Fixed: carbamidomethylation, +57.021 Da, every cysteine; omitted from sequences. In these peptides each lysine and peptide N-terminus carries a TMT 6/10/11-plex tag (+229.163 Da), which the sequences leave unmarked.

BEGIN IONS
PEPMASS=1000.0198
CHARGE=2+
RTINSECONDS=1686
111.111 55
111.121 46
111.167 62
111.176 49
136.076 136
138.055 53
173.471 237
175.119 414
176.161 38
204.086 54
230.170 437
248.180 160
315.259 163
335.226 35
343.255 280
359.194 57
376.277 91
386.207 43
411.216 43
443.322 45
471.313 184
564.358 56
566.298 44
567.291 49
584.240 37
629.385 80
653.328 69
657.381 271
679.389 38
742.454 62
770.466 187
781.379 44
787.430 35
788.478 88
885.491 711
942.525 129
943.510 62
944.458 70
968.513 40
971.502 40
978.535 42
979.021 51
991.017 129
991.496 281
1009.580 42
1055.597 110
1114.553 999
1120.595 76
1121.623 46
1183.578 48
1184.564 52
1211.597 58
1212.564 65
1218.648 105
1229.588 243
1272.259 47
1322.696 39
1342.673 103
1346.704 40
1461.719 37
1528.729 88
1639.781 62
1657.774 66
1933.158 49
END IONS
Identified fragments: immonium Y 136.08, y1 175.12, cleaved tag 230.17, a1 315.26, b1 343.26, y3-NH3 386.21, a2 443.32, b2 471.31, y4 566.30, a4 629.39, y5 653.33, b4 657.38, b5 770.47, y6 781.38, b6 885.49, b7 942.53, y7 944.46, p-H2O++ 991.02, p-NH3++ 991.50, b8 1055.60, y9 1114.55, y10-NH3 1212.56, b9 1218.65, y10 1229.59, y11 1342.67, b10 1346.70, y13 1528.73, y14-NH3 1639.78
Potential peptides:
1) LQGELN[Deamidated]GLYQSYLDR (high, 99%)
PTMs: deamidation on N6
Molecular formula: C86[13C]4H140N21[15N]O29
Theoretical neutral mass: 1998.0261 Da
Explained intensity: 72%
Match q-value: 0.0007
Species: Chlamydomonas reinhardtii

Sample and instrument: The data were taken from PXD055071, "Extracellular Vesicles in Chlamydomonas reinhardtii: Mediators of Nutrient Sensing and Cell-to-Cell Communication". Sample origin: Chlamydomonas reinhardtii. Sample conditions: material: extracellular vesicles from culture medium. Proteolysis: trypsin. The spectra come from Orbitrap Fusion, and fragmentation was by HCD.